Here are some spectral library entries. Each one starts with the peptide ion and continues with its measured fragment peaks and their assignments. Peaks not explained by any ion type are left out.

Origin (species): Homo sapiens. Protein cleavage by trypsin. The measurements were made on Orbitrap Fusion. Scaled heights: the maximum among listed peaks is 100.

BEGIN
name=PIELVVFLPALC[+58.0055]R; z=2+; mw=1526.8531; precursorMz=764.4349
#m/z (Th), Rel. Int., annotation
976.532, 100, y8
340.189, 73, b3
877.462, 72, y7
183.149, 70, a2
453.272, 68, b4
617.313, 58, y5
1075.604, 51, y9
211.144, 49, b2
215.139, 30, int(IE-CO)
1317.735, 29, y11
552.344, 21, b5
120.081, 20, imm F
175.119, 18, y1
243.134, 16, int(IE)
600.278, 15, y5-NH3
END
Estimated confidence: almost certain, 99%